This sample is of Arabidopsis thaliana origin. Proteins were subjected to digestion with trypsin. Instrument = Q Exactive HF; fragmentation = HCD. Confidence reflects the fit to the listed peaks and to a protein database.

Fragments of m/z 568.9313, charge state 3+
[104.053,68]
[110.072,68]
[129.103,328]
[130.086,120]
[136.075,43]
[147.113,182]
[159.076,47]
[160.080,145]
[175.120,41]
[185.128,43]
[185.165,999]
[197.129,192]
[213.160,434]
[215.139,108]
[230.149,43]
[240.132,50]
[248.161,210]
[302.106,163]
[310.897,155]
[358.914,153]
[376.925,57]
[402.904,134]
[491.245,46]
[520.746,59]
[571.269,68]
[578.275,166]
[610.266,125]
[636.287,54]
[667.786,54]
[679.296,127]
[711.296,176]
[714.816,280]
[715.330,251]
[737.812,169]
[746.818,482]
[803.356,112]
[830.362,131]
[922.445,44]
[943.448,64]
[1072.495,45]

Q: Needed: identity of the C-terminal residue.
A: K, that is, lysine.

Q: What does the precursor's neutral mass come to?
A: That works out to 1703.772 Da: (m/z − 1.00728) × 3.

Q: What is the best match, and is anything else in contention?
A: VLASDM[+15.9949]ELDHSNETK (0.99)

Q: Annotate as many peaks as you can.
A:
y1 147.113
y2 248.161
y4 491.245
y5 578.275
y6 715.330
y7 830.362
y8 943.448
y9 1072.495
y10++ 610.266
y11++ 667.786
y12++ 711.296
y13++ 746.818
y14++ 803.356
b2 213.160
y1-H2O 129.103
y1-NH3 130.086
y2-H2O 230.149
y12-CH4SO++ 679.296
y13-CH4SO++ 714.816
y13-H2O++ 737.812
a2 185.165
internal-AS 159.076
internal-LA 185.128
imm. M 104.053
imm. H 110.072

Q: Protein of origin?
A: WRKY transcription factor 1 (WRKY1, Q9SI37), residues 7 to 21 (not unique: other genes encoding it, 3).

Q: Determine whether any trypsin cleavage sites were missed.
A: No site was missed.